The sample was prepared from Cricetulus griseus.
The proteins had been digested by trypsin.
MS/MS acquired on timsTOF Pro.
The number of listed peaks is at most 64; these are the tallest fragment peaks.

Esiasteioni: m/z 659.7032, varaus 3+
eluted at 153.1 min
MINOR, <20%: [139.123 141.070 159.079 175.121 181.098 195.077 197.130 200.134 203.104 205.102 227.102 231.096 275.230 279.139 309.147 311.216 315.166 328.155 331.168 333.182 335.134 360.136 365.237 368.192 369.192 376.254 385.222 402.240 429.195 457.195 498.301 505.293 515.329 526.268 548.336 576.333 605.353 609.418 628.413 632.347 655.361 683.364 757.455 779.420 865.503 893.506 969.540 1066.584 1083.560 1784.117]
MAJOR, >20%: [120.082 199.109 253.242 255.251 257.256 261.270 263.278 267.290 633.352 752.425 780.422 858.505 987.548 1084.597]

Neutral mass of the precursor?
1976.088 Da [(m/z − 1.00728) × 3].

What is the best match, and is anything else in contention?
(+304.21)-AEAGFLPETELLNLR (confidence 99%)

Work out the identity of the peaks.
175.121,y1
402.240,y3
515.329,y4
628.413,y5
757.455,y6
858.505,y7
987.548,y8
1084.597,y9
376.254,b1
505.293,b2
576.333,b3
633.352,b4
780.422,b5
893.506,b6
385.222,y3-NH3
498.301,y4-NH3
969.540,y8-H2O
1066.584,y9-H2O
548.336,a3
752.425,a5
199.109,int(PE-CO)
203.104,int(ET-CO)
227.102,int(PE)
231.096,int(ET)
457.195,int(PETE)
683.364,int(PETELL)
120.082,immonium F